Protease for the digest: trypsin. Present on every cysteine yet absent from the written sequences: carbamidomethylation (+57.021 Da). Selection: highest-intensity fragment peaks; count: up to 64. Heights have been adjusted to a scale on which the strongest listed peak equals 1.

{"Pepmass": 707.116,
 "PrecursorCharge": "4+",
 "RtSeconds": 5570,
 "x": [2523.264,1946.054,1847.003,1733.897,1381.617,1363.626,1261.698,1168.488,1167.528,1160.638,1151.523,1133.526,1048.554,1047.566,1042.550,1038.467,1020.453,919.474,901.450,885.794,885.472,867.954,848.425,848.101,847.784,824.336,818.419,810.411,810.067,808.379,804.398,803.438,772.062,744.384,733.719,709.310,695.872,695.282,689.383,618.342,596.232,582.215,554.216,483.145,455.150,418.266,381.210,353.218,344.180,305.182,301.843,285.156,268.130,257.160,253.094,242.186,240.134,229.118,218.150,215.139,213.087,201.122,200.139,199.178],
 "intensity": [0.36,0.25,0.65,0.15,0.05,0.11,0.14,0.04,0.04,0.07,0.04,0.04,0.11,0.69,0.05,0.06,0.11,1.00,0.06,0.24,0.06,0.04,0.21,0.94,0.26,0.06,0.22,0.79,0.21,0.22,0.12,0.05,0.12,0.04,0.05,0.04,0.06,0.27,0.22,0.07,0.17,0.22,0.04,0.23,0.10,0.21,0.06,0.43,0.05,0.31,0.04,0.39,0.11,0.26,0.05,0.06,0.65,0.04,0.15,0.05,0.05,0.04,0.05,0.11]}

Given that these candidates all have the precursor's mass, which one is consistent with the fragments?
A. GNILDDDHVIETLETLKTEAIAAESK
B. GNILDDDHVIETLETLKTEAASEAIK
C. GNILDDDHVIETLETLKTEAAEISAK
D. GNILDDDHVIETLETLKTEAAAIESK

Option C: GNILDDDHVIETLETLKTEAAEISAK. In terms of matched b and y ions, the counts are 15 for A, 15 for B, 18 for C and 15 for D.

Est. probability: 0.99
Annotated peaks:
y2-H2O: 200.139
y2-NH3: 201.122
int(TL): 215.139
y2: 218.150
int(LD): 229.118
int(LK): 242.186
int(DH): 253.094
a3: 257.160
b3-NH3: 268.130
b3: 285.156
y3: 305.182
int(IET): 344.180
b4-NH3: 381.210
y4: 418.266
int(DDDH): 483.145
y6: 618.342
y7: 689.383
y13²⁺: 695.872
y22³⁺: 810.067
y8: 818.419
y23³⁺: 847.784
y24³⁺: 885.472
y9-H2O: 901.450
y9: 919.474
y10: 1047.566
y11: 1160.638
y12: 1261.698
y16: 1733.897
y17: 1847.003
y18: 1946.054
y23-H2O: 2523.264